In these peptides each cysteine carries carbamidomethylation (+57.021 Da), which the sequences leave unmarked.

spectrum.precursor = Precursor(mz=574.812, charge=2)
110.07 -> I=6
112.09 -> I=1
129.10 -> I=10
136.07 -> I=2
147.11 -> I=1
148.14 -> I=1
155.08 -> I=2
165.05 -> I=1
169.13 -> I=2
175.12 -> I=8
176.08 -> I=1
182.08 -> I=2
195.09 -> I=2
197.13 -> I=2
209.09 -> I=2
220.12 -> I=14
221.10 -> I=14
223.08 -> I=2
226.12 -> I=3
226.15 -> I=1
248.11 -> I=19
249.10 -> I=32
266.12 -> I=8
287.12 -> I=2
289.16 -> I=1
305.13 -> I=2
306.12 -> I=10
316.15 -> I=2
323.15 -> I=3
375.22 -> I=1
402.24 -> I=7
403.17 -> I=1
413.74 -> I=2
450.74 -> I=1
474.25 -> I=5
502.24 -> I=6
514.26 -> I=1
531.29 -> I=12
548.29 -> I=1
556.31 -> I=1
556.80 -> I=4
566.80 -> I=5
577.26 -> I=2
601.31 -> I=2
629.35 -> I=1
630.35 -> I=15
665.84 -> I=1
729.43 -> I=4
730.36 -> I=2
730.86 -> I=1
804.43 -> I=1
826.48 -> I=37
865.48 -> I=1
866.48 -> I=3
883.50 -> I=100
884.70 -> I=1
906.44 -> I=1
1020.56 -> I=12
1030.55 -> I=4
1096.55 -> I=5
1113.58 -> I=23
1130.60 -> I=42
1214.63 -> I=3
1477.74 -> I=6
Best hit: QHGPVVELNR (prob. 0.99)
Theoretical neutral mass: 1147.6098 Da
Explained intensity: 64%
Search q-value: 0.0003
Observed mass: 1147.609 Da
Residues whose order the peaks leave open: none
Explained peaks: imm(H) 110.07, imm(R-NH3) 112.09, int GP 155.08, int PV-CO 169.13, y1 175.12, int HG 195.09, int PV 197.13, b2-H2O 248.11, b2-NH3 249.10, b2 266.12, y2 289.16, b3-H2O 305.13, b3-NH3 306.12, b3 323.15, y3 402.24, b4-NH3 403.17, y7 2+ 413.74, b5-NH3 502.24, y4-NH3 514.26, y4 531.29, b6-NH3 601.31, y5 630.35, y6 729.43, y7 826.48, y8-H2O 865.48, y8-NH3 866.48, y8 883.50, y9 1020.56

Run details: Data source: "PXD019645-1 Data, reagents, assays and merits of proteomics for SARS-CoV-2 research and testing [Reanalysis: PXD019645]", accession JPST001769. Protease used: trypsin. The instrument used was Orbitrap Fusion Lumos.